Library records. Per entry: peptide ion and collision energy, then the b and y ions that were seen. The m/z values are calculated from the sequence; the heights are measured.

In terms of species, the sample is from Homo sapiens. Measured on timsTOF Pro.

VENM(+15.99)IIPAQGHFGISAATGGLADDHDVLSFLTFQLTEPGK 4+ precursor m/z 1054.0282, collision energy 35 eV
301.187	999 [y3]
430.230	663 [y4]
490.197	722 [b4]
510.772	596 [y9++]
531.277	462 [y5]
603.281	772 [b5]
716.365	537 [b6]
772.420	747 [y7]
884.455	479 [b8]
916.483	789 [y16++]
919.488	949 [y8]
1191.573	949 [b24++]
1467.208	562 [b29++]

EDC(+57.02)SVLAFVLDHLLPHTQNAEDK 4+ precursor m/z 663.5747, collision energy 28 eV
520.244	999 [y9++]
815.913	833 [y14++]
865.447	926 [y15++]
938.981	905 [y16++]
974.485	552 [b17++]

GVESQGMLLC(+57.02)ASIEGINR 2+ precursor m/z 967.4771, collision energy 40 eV
286.140	211 [b3]
289.162	260 [y2]
373.172	165 [b4]
402.246	383 [y3]
459.267	798 [y4]
501.230	270 [b5]
558.252	150 [b6]
588.310	626 [y5]
689.292	353 [b7]
701.394	280 [y6]
788.426	999 [y7]
802.376	402 [b8]
859.463	133 [y8]
915.460	201 [b9]
1019.494	891 [y9]
1075.491	25 [b10]
1132.578	258 [y10]
1146.528	130 [b11]
1233.560	160 [b12]
1245.662	160 [y11]
1346.644	125 [b13]
1376.703	93 [y12]
1433.724	120 [y13]
1532.708	81 [b15]

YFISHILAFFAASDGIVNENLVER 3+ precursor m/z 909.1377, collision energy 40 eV
403.230	673 [y3]
424.223	630 [b3]
516.314	709 [y4]
630.357	999 [y5]
655.850	65 [b11++]
759.400	449 [y6]
873.442	355 [y7]
877.451	340 [b16++]
945.519	65 [b8]
972.511	514 [y8]
1085.595	376 [y9]
1092.588	174 [b9]
1142.616	210 [y10]
1310.693	355 [b11]
1344.675	65 [y12]

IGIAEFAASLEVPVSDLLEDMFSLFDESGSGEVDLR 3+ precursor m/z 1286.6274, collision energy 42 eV
403.230	717 [y3]
502.298	677 [y4]
688.362	516 [y6]
755.855	741 [y14++]
775.394	733 [y7]
832.416	975 [y8]
860.451	999 [b9]
919.448	605 [y9]
973.535	411 [b10]
1102.578	677 [b11]
1163.517	330 [y11]
1201.646	427 [b12]

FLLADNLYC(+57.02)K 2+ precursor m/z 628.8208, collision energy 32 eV
261.160	215 [b2]
307.143	112 [y2]
374.244	201 [b3]
445.281	153 [b4]
470.207	237 [y3]
560.308	119 [b5]
583.291	74 [y4]
674.351	111 [b6]
697.334	280 [y5]
812.361	341 [y6]
883.398	999 [y7]
996.482	344 [y8]
1109.566	101 [y9]

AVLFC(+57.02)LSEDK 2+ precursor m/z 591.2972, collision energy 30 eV
262.140	517 [y2]
284.197	542 [b3]
391.182	243 [y3]
431.265	522 [b4]
478.214	999 [y4]
591.296	928 [b5]
591.298	837 [y5]
751.329	563 [y6]
791.412	208 [b7]
898.398	542 [y7]
920.455	188 [b8]
1011.482	416 [y8]
1110.550	193 [y9]